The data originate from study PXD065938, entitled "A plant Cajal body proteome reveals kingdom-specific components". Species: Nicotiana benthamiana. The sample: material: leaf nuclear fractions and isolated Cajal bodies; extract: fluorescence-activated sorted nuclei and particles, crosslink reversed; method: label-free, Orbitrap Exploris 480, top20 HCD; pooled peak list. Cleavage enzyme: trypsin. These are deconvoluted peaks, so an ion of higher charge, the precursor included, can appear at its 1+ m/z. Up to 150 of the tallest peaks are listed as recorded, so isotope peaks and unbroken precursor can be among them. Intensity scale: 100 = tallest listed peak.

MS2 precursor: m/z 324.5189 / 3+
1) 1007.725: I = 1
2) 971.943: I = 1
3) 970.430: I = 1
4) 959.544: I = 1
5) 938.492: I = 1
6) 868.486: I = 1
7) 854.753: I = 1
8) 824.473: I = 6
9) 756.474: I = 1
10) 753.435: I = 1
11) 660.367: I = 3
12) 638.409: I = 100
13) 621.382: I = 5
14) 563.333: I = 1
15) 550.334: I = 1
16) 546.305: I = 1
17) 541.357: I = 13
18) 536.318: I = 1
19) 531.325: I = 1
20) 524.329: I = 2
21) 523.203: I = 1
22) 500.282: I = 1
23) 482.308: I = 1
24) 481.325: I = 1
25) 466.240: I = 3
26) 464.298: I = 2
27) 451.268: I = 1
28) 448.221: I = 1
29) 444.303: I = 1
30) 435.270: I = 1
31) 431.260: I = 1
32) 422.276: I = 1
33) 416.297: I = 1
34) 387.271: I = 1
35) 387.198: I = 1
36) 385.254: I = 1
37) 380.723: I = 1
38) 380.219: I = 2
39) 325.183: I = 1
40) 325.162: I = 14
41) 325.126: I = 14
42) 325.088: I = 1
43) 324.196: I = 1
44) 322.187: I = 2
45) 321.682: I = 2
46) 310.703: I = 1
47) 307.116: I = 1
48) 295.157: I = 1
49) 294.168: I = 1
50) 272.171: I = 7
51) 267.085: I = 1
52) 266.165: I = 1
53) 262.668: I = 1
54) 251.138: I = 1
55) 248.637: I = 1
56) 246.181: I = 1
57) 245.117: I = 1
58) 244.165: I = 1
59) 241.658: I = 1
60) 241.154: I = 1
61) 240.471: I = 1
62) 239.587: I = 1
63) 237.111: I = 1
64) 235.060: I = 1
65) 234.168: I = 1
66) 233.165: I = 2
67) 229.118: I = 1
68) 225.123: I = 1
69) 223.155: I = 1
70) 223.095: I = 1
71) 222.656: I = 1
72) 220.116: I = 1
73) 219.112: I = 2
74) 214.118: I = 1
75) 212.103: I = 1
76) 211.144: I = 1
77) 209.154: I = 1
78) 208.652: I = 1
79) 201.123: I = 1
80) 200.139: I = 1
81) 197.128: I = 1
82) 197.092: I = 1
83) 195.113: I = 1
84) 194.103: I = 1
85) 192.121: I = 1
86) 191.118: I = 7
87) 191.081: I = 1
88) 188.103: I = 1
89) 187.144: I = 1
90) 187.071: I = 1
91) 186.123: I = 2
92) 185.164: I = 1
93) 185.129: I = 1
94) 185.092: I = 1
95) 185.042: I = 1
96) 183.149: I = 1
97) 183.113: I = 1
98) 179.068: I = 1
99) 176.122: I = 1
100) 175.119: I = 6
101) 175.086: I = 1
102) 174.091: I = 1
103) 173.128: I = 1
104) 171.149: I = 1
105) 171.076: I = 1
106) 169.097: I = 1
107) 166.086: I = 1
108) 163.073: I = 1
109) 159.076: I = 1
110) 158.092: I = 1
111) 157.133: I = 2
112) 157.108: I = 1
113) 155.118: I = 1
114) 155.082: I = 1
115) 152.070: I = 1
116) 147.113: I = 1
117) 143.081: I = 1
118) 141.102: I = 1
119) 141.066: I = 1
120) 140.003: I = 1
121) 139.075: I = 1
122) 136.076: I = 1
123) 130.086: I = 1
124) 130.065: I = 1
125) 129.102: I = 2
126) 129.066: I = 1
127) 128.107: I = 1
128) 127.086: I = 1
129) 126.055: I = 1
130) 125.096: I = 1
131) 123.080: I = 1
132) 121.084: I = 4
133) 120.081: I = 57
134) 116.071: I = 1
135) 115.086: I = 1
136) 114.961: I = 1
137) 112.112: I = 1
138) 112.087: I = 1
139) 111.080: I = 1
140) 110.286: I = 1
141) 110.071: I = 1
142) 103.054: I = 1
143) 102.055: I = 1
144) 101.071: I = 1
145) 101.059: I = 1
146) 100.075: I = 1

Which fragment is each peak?
ion	m/z
imm. R-NH3	112.087
imm. F	120.081
imm. F 13C	121.084
y_1-H2O+	157.108
y_1-NH3+	158.092
internal AD-CO	159.076
y_1+	175.119
y_1+ 13C	176.122
internal PI-CO	183.149
internal AD	187.071
a_2+	191.118
a_2+ 13C	192.121
internal PP	195.113
internal PI	211.144
b_2+	219.112
b_2+ 13C	220.116
y_3++	222.656
y_4-NH3++	262.668
y_3+	444.303
internal PPIR	464.298
y_4-NH3+	524.329
y_4+	541.357
y_5-NH3+	621.382
y_5+	638.409
y_6+	753.435
y_7+	824.473

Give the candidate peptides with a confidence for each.
FADPPIRR
How sure: 0.99

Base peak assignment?
m/z 638.409 = y_5+; the last 5 residues (PPIRR), charge 1+.

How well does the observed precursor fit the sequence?
Calculated m/z: 324.5189; error: 0.0 ppm.

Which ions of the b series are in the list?
b2.

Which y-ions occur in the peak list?
y1, y3, y4, y5, y6 and y7.